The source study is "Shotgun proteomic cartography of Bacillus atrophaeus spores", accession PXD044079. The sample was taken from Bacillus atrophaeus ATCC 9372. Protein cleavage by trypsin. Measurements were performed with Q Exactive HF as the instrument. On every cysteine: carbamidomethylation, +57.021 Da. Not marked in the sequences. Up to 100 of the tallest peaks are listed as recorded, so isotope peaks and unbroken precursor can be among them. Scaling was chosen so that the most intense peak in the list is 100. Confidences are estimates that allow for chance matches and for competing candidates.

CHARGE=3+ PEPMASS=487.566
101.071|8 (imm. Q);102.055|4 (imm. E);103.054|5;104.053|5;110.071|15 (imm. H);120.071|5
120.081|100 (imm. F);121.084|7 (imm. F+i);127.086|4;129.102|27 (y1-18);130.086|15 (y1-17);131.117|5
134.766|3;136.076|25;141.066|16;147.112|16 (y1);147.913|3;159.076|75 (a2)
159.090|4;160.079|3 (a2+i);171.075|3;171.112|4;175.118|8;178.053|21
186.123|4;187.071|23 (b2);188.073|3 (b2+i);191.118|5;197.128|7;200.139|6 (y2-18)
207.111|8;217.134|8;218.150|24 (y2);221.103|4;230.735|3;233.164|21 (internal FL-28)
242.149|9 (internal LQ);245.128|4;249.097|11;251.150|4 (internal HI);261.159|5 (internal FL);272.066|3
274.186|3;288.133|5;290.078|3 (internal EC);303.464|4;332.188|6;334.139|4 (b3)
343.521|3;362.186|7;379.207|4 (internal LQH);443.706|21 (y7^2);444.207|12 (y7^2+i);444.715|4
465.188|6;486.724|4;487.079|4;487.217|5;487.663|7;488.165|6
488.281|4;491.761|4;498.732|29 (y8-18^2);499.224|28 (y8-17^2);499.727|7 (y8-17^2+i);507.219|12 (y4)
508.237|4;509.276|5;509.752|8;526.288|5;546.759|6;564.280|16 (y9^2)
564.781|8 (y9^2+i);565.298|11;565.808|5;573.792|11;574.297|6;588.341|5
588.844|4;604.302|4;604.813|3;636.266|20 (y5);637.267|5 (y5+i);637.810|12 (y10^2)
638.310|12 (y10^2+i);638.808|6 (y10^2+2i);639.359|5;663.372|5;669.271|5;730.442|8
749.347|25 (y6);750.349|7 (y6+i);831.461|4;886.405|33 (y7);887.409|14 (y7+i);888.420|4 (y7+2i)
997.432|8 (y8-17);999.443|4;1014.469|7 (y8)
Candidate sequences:
  DAFLQHIECEAK (99%)
PTMs: only the fixed ones
Chemical formula: C63H97N17O21S
Explained intensity: 66%
Cleavages seen: 9 of 11
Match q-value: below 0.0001
Measured neutral mass: 1459.676 Da
Order not fixed by the main ion series: D1-A2, C9-E10